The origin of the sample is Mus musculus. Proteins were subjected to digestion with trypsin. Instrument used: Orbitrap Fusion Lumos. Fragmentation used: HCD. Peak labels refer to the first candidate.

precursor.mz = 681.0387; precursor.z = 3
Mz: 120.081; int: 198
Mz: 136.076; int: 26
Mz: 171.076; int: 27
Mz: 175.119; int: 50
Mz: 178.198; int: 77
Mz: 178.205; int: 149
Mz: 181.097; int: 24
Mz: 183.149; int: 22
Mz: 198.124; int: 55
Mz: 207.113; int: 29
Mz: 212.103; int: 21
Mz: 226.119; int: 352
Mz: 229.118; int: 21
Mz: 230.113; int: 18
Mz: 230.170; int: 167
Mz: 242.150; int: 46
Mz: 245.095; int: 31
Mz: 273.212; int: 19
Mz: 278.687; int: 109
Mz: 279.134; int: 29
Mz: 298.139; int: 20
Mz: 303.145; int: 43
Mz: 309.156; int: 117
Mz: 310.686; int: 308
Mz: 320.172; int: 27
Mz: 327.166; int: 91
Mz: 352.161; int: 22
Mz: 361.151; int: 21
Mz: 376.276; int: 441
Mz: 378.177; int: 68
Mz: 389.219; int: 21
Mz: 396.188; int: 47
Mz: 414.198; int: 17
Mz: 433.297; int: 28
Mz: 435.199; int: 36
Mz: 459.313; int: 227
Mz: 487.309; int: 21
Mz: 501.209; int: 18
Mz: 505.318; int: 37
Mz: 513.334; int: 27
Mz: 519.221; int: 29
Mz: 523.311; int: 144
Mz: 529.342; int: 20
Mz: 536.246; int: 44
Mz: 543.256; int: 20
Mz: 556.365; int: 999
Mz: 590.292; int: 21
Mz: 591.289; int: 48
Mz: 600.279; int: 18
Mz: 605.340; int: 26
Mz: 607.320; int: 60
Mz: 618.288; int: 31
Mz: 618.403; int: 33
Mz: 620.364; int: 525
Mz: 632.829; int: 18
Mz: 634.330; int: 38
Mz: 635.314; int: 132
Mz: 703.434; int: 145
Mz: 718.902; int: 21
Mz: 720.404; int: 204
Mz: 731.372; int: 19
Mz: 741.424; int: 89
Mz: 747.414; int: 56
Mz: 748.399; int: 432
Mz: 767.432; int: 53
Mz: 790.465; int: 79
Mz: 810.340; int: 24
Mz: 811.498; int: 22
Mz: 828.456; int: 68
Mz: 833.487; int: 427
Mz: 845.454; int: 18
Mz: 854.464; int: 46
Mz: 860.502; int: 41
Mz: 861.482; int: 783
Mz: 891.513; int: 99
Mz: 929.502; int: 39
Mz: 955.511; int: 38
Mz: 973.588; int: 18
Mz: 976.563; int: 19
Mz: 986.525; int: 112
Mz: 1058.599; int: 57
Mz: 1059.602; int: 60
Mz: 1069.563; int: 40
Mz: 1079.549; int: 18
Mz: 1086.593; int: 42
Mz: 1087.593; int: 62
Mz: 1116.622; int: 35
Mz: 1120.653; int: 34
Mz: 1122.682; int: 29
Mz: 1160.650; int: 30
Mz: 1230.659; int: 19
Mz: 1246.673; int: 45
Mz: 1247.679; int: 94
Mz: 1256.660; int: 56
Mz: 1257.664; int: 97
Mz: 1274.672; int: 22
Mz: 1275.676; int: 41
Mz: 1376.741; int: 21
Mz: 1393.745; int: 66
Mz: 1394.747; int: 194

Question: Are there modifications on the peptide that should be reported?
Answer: Yes. What should be reported: oxidation on M14 and a TMT 6/10/11-plex tag on K15.

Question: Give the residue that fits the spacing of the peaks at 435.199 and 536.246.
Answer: The spacing comes out at 101.047. That corresponds to threonine (T), residue mass 101.048.

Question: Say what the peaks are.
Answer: {"y1 +K[+229.1629]": 376.276, "y2 +M[+15.9949]": 523.311, "y3 +P": 620.364, "y3^2+": 310.686, "y4 +F": 767.432, "y5 +S": 854.464, "y6 +T": 955.511, "b2 +YR": 320.172, "b3 +D": 435.199, "b4 +T": 536.246, "b5 +V": 635.314, "b6 +L": 748.399, "b7 +L": 861.482, "b9 +PQ": 1086.593, "b11 +TS": 1274.672, "y2-CH4SO": 459.313, "y3-CH4SO": 556.365, "y3-CH4SO^2+": 278.687, "y4-CH4SO": 703.434, "y5-CH4SO": 790.465, "y6-CH4SO": 891.513, "y8-CH4SO": 1116.622, "b2-NH3": 303.145, "b4-NH3": 519.221, "b5-NH3": 618.288, "b5-H2O^2+": 309.156, "b6-NH3": 731.372, "b9-NH3": 1069.563, "b11-H2O": 1256.660, "a5": 607.320, "a6": 720.404, "a7": 833.487, "a9": 1058.599, "a11": 1246.673, "int(PQ-CO)": 198.124, "int(QT-H2O)": 212.103, "int(PQ)": 226.119, "int(QT)": 230.113, "int(PM[+15.9949])": 245.095, "int(PQT)": 327.166, "int(PQTS)": 414.198, "immonium F": 120.081, "immonium Y": 136.076, "tag ion": 230.170, "a9 13C": 1059.602}

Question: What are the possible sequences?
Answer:
1) YRDTVLLPQTSFPM[+15.9949]K[+229.1629] | firm

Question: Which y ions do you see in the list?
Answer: y1, y2, y3, y4, y5 and y6.

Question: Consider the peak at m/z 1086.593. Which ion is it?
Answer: The ion b9 accounts for m/z 1086.593: the first 9 residues (YRDTVLLPQ), charge 1+.

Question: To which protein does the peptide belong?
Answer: Isoleucine--tRNA ligase, mitochondrial (Iars2, Q8BIJ6), residues 60 to 74.